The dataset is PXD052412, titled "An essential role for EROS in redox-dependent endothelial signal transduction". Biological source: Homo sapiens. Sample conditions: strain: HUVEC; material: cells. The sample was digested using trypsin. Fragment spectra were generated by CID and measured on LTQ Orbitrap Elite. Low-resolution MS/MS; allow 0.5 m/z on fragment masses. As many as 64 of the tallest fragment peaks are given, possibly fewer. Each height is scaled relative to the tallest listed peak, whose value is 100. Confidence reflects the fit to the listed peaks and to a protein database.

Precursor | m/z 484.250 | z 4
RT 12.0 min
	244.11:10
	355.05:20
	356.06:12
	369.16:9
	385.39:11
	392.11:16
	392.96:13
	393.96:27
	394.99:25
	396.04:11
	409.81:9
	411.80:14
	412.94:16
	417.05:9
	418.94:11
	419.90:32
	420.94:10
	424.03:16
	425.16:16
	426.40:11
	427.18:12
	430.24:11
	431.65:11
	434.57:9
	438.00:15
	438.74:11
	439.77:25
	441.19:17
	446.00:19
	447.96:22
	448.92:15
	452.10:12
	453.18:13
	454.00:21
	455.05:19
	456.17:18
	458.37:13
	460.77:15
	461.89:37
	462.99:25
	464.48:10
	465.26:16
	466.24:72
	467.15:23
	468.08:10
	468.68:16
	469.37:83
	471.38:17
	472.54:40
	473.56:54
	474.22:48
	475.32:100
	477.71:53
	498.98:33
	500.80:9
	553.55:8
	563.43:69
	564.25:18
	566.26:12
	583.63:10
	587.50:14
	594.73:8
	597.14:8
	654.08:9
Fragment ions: b5+ at 469.37 | b6+ +P at 566.26 | b15++ at 654.08
Assignment: NPVGTPTQAAGTGGPAAPGGAGK (90%)
Modifications: none
Calculated monoisotopic mass: 1932.9654 Da
Source protein: Transcription factor SOX-3 (SOX3, P41225)
Protein positions: 86-108
Taxon: Homo sapiens
Neutral mass: 1932.971 Da